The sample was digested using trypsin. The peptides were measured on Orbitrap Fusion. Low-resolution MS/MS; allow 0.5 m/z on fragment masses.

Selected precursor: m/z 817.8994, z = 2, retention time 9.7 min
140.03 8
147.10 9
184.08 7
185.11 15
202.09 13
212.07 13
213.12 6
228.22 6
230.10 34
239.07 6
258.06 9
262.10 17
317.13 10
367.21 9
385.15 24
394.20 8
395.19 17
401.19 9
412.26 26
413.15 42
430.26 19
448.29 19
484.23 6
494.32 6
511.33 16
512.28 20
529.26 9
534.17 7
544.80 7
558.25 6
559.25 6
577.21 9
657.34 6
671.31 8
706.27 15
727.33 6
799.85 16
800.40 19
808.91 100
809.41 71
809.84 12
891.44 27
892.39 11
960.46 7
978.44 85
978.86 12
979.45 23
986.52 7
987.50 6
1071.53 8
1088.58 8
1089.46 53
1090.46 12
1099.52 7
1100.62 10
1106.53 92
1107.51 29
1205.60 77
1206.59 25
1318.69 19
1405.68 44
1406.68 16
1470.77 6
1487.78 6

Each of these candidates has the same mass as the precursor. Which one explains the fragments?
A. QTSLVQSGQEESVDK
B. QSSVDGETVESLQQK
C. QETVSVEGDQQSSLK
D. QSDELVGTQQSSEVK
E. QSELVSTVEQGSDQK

A, peptide QTSLVQSGQEESVDK. Compare the matched b and y ions: 16 for A, 1 for B, 4 for C, 1 for D and 2 for E.

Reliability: 0.99
Annotation:
ion	m/z
y1	147.10
a2	202.09
b2-H2O	212.07
b2	230.10
y2	262.10
b3	317.13
b4-H2O	412.26
b4-NH3	413.15
b4	430.26
y4	448.29
b5-H2O	511.33
b5-NH3	512.28
b5	529.26
y10-H2O(2+)	544.80
y5-H2O	559.25
y5	577.21
b6	657.34
y6	706.27
b7-NH3	727.33
p-H2O(2+)	808.91
y8	891.44
y8 isotope	892.39
y9-H2O	960.46
y9	978.44
y10-H2O	1088.58
y10-NH3	1089.46
y10-NH3 isotope	1090.46
y10	1106.53
y10 isotope	1107.51
y11	1205.60
y11 isotope	1206.59
y12	1318.69
y13	1405.68
y13 isotope	1406.68
b14-H2O	1470.77